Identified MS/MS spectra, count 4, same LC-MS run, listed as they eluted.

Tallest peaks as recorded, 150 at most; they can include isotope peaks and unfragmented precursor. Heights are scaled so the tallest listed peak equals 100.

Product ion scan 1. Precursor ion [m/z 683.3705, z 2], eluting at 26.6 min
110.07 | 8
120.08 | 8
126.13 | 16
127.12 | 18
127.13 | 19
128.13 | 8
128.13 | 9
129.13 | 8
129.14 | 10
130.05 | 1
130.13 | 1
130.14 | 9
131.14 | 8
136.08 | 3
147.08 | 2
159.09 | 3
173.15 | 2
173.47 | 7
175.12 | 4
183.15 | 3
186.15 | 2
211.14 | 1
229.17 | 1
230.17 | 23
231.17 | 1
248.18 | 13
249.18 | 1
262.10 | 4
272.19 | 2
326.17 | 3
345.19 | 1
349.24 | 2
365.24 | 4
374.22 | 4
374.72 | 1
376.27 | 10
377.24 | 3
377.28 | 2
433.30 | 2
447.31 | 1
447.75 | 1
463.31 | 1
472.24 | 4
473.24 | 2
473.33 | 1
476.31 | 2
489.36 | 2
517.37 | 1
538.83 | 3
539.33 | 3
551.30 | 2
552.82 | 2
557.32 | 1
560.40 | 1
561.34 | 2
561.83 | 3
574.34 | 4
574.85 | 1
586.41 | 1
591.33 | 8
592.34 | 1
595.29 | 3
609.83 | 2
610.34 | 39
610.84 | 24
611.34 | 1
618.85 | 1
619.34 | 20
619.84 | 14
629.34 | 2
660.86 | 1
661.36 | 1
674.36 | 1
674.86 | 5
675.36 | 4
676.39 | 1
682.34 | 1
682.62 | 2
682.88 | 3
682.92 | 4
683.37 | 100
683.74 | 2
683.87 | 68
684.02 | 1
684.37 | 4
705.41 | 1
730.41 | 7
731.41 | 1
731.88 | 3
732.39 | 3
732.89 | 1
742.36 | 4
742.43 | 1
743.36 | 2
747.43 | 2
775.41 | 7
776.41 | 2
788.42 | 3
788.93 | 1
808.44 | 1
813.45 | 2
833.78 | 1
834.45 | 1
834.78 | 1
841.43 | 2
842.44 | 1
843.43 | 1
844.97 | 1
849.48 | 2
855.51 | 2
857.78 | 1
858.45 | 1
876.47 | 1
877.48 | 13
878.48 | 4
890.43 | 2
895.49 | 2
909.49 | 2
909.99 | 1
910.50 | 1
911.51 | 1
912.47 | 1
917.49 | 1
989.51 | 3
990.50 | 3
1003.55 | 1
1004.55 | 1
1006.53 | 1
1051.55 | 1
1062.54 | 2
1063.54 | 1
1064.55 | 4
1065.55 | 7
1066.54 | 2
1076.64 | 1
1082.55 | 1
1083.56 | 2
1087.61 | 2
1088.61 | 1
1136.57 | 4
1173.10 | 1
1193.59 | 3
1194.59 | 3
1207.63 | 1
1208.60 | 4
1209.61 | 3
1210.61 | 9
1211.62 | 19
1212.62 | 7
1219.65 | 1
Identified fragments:
ion	m/z
Imm-F	120.08
reporter	126.13
reporter	127.12
reporter	127.13
reporter	128.13
reporter	128.13
reporter	129.13
reporter	129.14
reporter	130.13
reporter	130.14
reporter	131.14
y1	147.08
cleaved tag	230.17
cleaved tag M+1	231.17
y2	262.10
int. PLD	326.17
a1	349.24
b4++	374.22
b4++ M+1	374.72
b1	377.24
b5++	447.75
y4	472.24
int. FPLD	473.24
b2	476.31
b7++	552.82
b3	591.33
b3 M+1	592.34
b8++	610.34
b8++ M+1	610.84
b8++ M+2	611.34
p-H2O++	674.36
p-NH3++	674.86
p-NH3++ M+1	675.36
p++	683.37
p++ M+1	683.87
p++ M+2	684.37
b4-NH3	730.41
b4-NH3 M+1	731.41
b4	747.43
y6	775.41
y6 M+1	776.41
b5-NH3	877.48
b5-NH3 M+1	878.48
y7	890.43
y8	989.51
y8 M+1	990.50
b7-NH3	1087.61
b7-NH3 M+1	1088.61
Rank 1: [+229.1629]-FVDRFPLDQ
Probability correct: 99%
Competing matches: none in contention

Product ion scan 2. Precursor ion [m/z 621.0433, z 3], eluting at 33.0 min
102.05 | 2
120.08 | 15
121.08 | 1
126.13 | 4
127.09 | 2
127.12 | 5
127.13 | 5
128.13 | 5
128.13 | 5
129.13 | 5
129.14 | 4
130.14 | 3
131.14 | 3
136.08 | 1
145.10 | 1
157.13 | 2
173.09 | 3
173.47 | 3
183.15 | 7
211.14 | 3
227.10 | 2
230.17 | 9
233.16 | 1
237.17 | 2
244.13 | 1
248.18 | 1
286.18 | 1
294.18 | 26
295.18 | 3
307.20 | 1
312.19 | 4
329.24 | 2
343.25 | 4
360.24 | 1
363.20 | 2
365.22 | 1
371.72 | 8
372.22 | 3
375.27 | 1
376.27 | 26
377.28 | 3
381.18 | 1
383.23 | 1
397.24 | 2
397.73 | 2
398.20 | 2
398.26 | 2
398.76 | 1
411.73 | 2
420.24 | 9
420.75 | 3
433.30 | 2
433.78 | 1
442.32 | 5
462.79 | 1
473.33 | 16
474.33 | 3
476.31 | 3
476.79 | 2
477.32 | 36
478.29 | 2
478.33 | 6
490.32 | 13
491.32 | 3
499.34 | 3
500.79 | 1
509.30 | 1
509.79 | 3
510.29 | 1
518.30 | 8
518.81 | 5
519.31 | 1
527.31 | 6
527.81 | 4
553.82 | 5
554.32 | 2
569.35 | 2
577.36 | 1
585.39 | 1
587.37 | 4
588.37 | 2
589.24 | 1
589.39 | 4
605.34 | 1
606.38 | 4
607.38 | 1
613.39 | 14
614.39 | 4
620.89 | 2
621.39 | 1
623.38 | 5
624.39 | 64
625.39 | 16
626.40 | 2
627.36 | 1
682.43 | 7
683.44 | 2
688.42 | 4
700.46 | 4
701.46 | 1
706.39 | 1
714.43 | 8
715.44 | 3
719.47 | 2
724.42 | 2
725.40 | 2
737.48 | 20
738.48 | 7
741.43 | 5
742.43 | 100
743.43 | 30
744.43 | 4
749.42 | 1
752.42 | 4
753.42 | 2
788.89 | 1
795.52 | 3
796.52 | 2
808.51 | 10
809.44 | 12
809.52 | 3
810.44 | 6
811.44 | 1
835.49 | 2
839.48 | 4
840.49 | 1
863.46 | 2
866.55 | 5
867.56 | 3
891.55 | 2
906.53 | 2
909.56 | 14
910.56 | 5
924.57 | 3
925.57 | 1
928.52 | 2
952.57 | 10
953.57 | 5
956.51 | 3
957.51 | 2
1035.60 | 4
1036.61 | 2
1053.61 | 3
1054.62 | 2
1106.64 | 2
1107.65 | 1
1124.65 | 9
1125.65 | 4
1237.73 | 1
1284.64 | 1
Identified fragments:
ion	m/z
Imm-E	102.05
Imm-F	120.08
Imm-F M+1	121.08
reporter	126.13
reporter	127.12
reporter	127.13
reporter	128.13
reporter	128.13
reporter	129.13
reporter	129.14
reporter	130.14
reporter	131.14
int. TA-CO	145.10
int. TA	173.09
int. PI-CO	183.15
int. PI	211.14
int. EP	227.10
cleaved tag	230.17
int. ITA	286.18
int. PIT-H2O	294.18
int. PIT-H2O M+1	295.18
int. PIT	312.19
b1	343.25
y4-H2O++	360.24
y1	376.27
y1 M+1	377.28
int. PITA	383.23
b2	442.32
y2	477.32
y2 M+1	478.33
b3	499.34
a4	585.39
y3-H2O	606.38
y3-H2O M+1	607.38
b4	613.39
b4 M+1	614.39
y3	624.39
y3 M+1	625.39
y3 M+2	626.40
a5	714.43
a5 M+1	715.44
y4-H2O	719.47
b5-H2O	724.42
b5-NH3	725.40
y4	737.48
y4 M+1	738.48
b5	742.43
b5 M+1	743.43
b5 M+2	744.43
y5	808.51
y5 M+1	809.52
b6	839.48
b6 M+1	840.49
y6-H2O	891.55
y6	909.56
y6 M+1	910.56
a7	924.57
a7 M+1	925.57
b7	952.57
b7 M+1	953.57
b8-H2O	1035.60
b8-H2O M+1	1036.61
b8	1053.61
b8 M+1	1054.62
b9-H2O	1106.64
b9-H2O M+1	1107.65
b9	1124.65
b9 M+1	1125.65
b10	1237.73
Rank 1: [+229.1629]-LVGNEPITAIFTK[+229.1629]
Probability correct: 99%
Competing matches: none in contention

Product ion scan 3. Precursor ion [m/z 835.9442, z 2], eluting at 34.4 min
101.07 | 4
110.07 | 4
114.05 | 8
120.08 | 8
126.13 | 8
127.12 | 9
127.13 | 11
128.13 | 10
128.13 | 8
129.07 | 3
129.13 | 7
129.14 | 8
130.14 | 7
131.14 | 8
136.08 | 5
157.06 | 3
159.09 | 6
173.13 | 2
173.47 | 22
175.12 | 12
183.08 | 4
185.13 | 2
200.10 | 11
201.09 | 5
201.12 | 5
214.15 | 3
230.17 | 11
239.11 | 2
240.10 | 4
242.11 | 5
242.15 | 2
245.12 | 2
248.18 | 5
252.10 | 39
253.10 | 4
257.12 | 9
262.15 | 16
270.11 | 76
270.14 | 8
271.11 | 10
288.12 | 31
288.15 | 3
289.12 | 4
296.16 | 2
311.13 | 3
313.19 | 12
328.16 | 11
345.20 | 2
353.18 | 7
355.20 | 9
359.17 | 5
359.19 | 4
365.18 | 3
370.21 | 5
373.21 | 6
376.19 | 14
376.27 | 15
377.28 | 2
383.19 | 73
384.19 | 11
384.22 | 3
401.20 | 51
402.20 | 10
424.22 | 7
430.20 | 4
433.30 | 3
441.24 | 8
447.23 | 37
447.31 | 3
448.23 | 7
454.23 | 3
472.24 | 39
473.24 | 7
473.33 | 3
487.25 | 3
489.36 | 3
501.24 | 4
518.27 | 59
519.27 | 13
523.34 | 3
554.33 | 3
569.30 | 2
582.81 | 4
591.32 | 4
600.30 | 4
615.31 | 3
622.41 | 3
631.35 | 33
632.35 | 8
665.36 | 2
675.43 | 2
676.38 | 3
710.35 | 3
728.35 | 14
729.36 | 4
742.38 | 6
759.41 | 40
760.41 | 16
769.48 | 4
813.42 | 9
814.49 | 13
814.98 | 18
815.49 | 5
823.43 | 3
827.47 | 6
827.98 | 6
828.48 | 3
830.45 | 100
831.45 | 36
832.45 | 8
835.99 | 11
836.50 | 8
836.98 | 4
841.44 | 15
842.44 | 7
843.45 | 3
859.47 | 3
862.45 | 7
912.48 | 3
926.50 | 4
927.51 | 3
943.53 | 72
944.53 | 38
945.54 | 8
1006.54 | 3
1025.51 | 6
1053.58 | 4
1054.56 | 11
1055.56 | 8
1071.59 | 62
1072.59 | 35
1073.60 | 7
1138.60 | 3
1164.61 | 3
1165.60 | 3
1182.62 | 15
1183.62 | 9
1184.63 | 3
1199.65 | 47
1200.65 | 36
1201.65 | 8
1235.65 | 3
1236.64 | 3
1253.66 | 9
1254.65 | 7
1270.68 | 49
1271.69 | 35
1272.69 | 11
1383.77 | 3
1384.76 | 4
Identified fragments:
ion	m/z
Imm-Q	101.07
b1	114.05
reporter	126.13
reporter	127.12
reporter	127.13
reporter	128.13
reporter	128.13
reporter	129.13
reporter	129.14
reporter	130.14
reporter	131.14
int. SL-CO	173.13
y1	175.12
b2-H2O	183.08
int. LA	185.13
int. AQ	200.10
b2	201.09
int. SL	201.12
int. QL-CO	214.15
int. QL	242.15
y2-NH3	245.12
int. QQ	257.12
y2	262.15
b3-H2O	270.11
int. SSL-H2O	270.14
b3-H2O M+1	271.11
b3	288.12
int. SSL	288.15
b3 M+1	289.12
int. LAQ	313.19
int. AQQ	328.16
y3-NH3	359.17
int. SSLA	359.19
int. QQL	370.21
a4	373.21
y3	376.19
b4-H2O	383.19
b4-H2O M+1	384.19
int. AQIA	384.22
b4	401.20
b4 M+1	402.20
y4-NH3	430.20
int. LAQQ	441.24
y4	447.23
y4 M+1	448.23
b5-H2O	454.23
b5	472.24
b5 M+1	473.24
y5-NH3	501.24
y5	518.27
y5 M+1	519.27
y11-H2O++	591.32
b6	600.30
y6	631.35
y6 M+1	632.35
b7-H2O	710.35
b7	728.35
b7 M+1	729.36
y7-NH3	742.38
y7	759.41
y7 M+1	760.41
y8-NH3	813.42
b8-H2O	823.43
y8	830.45
y8 M+1	831.45
y8 M+2	832.45
b8	841.44
b8 M+1	842.44
b8 M+2	843.45
b9	912.48
y9-NH3	926.50
y9-NH3 M+1	927.51
y9	943.53
y9 M+1	944.53
y9 M+2	945.54
y10-H2O	1053.58
y10-NH3	1054.56
y10-NH3 M+1	1055.56
y10	1071.59
y10 M+1	1072.59
y10 M+2	1073.60
y11-NH3	1182.62
y11-NH3 M+1	1183.62
y11-NH3 M+2	1184.63
y11	1199.65
y11 M+1	1200.65
y11 M+2	1201.65
y12-NH3	1253.66
y12-NH3 M+1	1254.65
y12	1270.68
y12 M+1	1271.69
y12 M+2	1272.69
y13	1383.77
y13 M+1	1384.76
Rank 1: [+42.0106]-ASSLAQQLAQIAANSR
Probability correct: 99%
Competing matches: none in contention

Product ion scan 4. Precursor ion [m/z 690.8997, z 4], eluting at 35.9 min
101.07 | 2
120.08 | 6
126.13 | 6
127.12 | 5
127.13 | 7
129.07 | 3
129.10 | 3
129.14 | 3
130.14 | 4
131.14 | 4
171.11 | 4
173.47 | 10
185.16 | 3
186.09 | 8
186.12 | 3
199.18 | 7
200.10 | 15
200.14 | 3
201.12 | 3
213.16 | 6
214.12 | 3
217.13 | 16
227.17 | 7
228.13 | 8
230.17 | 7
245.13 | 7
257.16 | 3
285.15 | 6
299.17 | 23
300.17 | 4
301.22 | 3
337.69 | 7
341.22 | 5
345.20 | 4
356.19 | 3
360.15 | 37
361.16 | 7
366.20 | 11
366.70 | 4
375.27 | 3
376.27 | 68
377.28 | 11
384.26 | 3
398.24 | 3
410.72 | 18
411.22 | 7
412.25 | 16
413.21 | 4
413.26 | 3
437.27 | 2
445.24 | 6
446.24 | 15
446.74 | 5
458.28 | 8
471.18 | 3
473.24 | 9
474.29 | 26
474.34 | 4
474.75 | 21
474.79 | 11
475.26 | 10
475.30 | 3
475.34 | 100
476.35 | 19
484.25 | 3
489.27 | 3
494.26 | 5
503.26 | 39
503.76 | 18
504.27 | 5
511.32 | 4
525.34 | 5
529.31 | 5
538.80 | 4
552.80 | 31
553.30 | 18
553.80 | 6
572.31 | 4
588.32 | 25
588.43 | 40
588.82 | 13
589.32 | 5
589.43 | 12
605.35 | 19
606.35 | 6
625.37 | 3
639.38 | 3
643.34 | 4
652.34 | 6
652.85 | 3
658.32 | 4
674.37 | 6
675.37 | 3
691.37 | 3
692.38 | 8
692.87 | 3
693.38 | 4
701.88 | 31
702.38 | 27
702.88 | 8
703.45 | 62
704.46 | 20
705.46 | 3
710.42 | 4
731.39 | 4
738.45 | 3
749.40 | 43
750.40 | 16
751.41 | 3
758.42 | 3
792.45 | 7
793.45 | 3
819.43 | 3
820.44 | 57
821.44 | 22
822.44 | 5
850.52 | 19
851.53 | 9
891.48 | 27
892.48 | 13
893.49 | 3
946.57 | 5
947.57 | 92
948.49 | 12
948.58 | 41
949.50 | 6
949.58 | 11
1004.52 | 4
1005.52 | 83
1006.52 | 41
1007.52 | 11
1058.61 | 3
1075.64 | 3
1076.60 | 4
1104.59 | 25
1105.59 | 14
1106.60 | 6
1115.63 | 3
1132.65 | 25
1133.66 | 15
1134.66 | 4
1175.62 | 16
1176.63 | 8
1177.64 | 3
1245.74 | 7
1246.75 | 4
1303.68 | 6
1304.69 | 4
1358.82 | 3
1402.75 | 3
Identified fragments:
ion	m/z
Imm-Q	101.07
Imm-F	120.08
reporter	126.13
reporter	127.12
reporter	127.13
int. GA	129.07
reporter	129.14
reporter	130.14
reporter	131.14
int. VA	171.11
int. VL-CO	185.16
int. GQ	186.09
int. LI-CO	199.18
int. AQ	200.10
int. QV-CO	200.14
int. VL	213.16
int. GGV	214.12
int. PF-CO	217.13
int. LI	227.17
int. QV	228.13
cleaved tag	230.17
int. PF	245.13
int. AGGV	285.15
int. VAQ	299.17
int. VAQ M+1	300.17
int. QVL	341.22
b1	345.20
int. GVAQ	356.19
int. PFD	360.15
int. PFD M+1	361.16
y1	376.27
y1 M+1	377.28
int. VAQV	398.24
int. AQVL	412.25
int. AQVL M+1	413.26
b2	458.28
int. PFDI	473.24
y6++	474.29
y6++ M+1	474.79
y6++ M+2	475.30
y2	475.34
y2 M+1	476.35
y7-H2O++	529.31
int. PFDIV	572.31
y3	588.43
y3 M+1	589.43
b3	605.35
b3 M+1	606.35
b4-H2O	674.37
b4-H2O M+1	675.37
y4	703.45
y4 M+1	704.46
y4 M+2	705.46
b5-H2O	731.39
b5	749.40
b5 M+1	750.40
b5 M+2	751.41
a6	792.45
a6 M+1	793.45
b6	820.44
b6 M+1	821.44
b6 M+2	822.44
y5	850.52
y5 M+1	851.53
b7	891.48
b7 M+1	892.48
b7 M+2	893.49
y6	947.57
b8	948.49
y6 M+1	948.58
b8 M+1	949.50
y6 M+2	949.58
b9	1005.52
b9 M+1	1006.52
b9 M+2	1007.52
y7-NH3	1058.61
y7	1075.64
a10	1076.60
b10	1104.59
b10 M+1	1105.59
b10 M+2	1106.60
y8-NH3	1115.63
y8	1132.65
y8 M+1	1133.66
y8 M+2	1134.66
b11	1175.62
b11 M+1	1176.63
b11 M+2	1177.64
y9	1245.74
y9 M+1	1246.75
b12	1303.68
b12 M+1	1304.69
y10	1358.82
b13	1402.75
Rank 1: [+229.1629]-DLFSGAAGGVAQVLIGQPFDIVK[+229.1629]
Probability correct: 99%
Competing matches: none in contention

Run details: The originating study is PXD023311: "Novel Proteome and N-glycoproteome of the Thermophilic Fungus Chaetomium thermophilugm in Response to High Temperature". Origin (species): Thermochaetoides thermophila. The sample: strain: CGMCC 3.17990; material: mycelium; medium: CCM medium; time: 3 days growth; temperature: 30, 50 and 55 °C mixed in one TMT set; fraction: 4. For digestion, trypsin was used. MS/MS on Q Exactive Plus, fragmentation by HCD.